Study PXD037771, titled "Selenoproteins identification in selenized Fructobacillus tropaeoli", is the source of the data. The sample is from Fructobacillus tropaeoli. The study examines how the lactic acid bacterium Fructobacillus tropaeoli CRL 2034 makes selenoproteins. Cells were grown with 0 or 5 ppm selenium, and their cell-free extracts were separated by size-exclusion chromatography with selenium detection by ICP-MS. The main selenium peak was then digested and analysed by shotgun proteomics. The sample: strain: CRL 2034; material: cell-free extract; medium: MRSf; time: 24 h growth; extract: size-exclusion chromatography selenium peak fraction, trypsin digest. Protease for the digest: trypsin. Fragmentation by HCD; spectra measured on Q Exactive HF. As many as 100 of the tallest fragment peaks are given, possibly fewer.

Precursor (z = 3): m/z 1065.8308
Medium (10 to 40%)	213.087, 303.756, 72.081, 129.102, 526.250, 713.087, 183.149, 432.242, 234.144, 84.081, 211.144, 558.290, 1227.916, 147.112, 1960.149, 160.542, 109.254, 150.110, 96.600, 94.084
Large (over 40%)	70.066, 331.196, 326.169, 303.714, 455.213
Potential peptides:
1) DTVKNPTEVAPIDEAPDYGSSSNSSTTTPSK (60%)
2) another sequence or form (40%)
Observed mass: 3194.471 Da
Fragment assignments:
  70.066 imm P
  72.081 imm V
  84.081 imm K-NH3
  129.102 y1-H2O
  147.112 y1
  234.144 y2
  326.169 PID internal
  331.196 y3
  432.242 y4
  455.213 PIDE internal
  526.250 PIDEA internal
  558.290 b5